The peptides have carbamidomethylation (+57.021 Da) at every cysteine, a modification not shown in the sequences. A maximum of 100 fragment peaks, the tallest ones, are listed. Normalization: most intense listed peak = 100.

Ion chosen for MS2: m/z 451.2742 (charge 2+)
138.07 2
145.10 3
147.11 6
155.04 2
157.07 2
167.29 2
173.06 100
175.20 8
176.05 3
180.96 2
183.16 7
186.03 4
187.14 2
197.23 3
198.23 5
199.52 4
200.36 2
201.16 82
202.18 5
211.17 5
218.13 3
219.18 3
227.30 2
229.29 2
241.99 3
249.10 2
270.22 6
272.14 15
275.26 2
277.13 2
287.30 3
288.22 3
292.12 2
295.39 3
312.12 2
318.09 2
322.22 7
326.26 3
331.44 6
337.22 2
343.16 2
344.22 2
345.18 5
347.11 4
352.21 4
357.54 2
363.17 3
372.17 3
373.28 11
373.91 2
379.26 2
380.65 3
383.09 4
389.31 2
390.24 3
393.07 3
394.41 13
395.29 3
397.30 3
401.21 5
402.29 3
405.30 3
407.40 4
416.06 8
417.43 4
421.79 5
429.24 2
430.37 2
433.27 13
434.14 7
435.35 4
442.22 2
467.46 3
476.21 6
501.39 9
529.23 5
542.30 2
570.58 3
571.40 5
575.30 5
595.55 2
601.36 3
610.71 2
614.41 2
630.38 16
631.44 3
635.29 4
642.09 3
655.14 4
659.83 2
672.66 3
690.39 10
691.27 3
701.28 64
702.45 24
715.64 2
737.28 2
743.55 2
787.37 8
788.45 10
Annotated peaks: 147.11 y1; 173.06 a2; 183.16 b2-H2O; 201.16 b2; 218.13 y2; 272.14 b3; 373.28 a4; 401.21 b4; 430.37 y4; 501.39 y5; 571.40 b6; 630.38 y6; 631.44 y6 13C; 701.28 y7; 702.45 y7 13C
Sequence: SLAEAVIAK
Match probability: 0.99
Modifications: none; Chemical formula: C40H72N10O13; Error: +6.4 ppm; Intensity explained: 53%; Bonds covered: 7 of 8

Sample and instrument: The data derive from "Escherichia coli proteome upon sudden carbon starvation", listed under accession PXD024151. The origin of the sample is Escherichia coli. Recorded for this sample: material: cells. Digest: trypsin. Which instrument and fragmentation? LTQ Orbitrap Elite and CID. Fragment tolerance: 0.5 m/z.